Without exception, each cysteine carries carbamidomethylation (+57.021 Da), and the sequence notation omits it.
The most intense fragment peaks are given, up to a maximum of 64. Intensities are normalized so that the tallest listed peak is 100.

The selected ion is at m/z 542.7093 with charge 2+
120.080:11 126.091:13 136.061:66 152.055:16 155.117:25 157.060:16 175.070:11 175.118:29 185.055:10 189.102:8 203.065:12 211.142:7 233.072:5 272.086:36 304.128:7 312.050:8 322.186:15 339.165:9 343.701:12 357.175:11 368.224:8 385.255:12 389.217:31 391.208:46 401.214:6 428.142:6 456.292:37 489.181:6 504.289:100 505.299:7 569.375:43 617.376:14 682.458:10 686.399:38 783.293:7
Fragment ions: y1 175.12 | y2 322.19 | y3 489.18 | b2 203.07 | y3-H3PO4 391.21 | y4-H3PO4 504.29 | y5-H3PO4 617.38 | b2-H2O 185.06 | b3-H3PO4 272.09 | a2 175.07 | imm F 120.08
Top hit: SDS(+79.97)LLS(+79.97)FR
Posterior probability: 80%
Runners-up: S(+79.97)DSLLS(+79.97)FR 20%
Organism: Mus musculus

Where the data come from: The analysed material came from Mus musculus. Experimental condition: extract: phosphopeptides (titanium dioxide enrichment). Digested with trypsin. The measurements were made on Q Exactive.